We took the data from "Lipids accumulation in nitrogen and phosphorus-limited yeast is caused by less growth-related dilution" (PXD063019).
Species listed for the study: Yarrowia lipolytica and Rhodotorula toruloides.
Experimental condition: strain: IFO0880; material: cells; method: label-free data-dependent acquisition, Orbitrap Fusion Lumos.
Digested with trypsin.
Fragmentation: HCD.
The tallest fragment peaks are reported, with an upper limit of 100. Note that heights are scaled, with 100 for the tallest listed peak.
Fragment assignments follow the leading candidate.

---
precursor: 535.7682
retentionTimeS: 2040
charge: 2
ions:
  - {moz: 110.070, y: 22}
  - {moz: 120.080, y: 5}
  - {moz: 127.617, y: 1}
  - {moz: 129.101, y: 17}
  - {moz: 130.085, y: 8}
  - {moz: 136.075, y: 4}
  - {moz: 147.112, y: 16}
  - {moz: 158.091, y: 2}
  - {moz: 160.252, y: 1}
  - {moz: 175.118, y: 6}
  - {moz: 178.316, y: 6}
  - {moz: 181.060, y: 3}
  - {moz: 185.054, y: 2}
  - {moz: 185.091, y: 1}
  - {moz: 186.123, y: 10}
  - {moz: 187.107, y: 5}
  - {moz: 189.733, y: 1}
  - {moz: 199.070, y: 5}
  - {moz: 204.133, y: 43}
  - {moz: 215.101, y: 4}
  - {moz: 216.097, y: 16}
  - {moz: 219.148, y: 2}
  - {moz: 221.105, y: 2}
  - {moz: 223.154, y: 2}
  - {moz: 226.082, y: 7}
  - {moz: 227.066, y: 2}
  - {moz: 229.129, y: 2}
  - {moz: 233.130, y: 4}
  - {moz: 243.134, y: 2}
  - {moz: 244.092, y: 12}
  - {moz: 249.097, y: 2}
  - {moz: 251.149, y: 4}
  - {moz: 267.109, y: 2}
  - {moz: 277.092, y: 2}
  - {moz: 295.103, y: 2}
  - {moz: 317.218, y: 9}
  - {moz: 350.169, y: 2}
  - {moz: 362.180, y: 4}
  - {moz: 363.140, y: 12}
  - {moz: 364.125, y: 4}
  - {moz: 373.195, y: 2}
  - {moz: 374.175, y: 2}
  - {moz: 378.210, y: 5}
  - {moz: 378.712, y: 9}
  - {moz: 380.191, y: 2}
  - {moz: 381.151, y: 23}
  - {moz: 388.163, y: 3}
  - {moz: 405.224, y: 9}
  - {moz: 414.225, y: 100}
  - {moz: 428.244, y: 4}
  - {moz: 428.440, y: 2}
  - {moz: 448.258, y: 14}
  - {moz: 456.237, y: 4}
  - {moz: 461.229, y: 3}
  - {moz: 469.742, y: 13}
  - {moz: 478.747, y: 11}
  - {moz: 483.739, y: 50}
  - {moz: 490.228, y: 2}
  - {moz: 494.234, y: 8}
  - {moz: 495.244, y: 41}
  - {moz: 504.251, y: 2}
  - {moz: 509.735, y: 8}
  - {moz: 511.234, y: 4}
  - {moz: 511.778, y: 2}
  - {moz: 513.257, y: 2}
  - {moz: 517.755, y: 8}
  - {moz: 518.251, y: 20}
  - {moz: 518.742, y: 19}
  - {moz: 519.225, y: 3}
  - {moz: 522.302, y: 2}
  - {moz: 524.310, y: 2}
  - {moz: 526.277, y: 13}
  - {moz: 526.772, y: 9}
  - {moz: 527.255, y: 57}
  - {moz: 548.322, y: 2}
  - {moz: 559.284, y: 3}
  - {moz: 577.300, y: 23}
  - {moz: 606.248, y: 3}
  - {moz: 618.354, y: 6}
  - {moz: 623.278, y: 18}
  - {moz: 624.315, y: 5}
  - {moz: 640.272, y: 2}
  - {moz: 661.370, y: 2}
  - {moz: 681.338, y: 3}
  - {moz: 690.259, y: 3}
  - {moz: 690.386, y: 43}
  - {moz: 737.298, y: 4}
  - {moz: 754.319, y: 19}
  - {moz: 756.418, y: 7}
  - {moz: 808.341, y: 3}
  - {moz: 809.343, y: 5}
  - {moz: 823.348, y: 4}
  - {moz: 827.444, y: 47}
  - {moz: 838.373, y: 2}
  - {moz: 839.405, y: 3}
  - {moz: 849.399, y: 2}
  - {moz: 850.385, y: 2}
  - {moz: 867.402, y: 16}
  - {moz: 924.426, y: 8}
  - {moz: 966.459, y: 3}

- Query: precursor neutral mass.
  1069.522 Da = 2 × (m/z − 1.00728).

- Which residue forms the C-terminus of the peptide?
  That is lysine (K).

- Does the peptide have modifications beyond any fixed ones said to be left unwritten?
  No, none to report.

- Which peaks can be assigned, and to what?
  147.112: y1 +K
204.133: y2 +G
317.218: y3 +L
448.258: y4 +M
577.300: y5 +E
690.386: y6 +L
827.444: y7 +H
414.225: y7++
478.747: y8++ +E
244.092: b2 +NE
381.151: b3 +H
494.234: b4 +L
623.278: b5 +E
754.319: b6 +M
867.402: b7 +L
924.426: b8 +G
129.101: y1-H2O
130.085: y1-NH3
186.123: y2-H2O
187.107: y2-NH3
559.284: y5-H2O
405.224: y7-H2O++
469.742: y8-H2O++
226.082: b2-H2O
227.066: b2-NH3
363.140: b3-H2O
364.125: b3-NH3
606.248: b5-NH3
737.298: b6-NH3
849.399: b7-H2O
216.097: a2
839.405: a7
527.255: p-NH3++
223.154: int(HL-CO)
243.134: int(LE)
249.097: int(EH-H2O)
251.149: int(HL)
267.109: int(EH)
362.180: int(EHL-H2O)
374.175: int(LEM)
380.191: int(EHL)
511.234: int(HLEM)
110.070: Imm-H

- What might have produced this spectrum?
  #1 NEHLEMLGK (prob. 0.99)

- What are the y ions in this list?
  y1, y2, y3, y4, y5, y6, y7 and y8.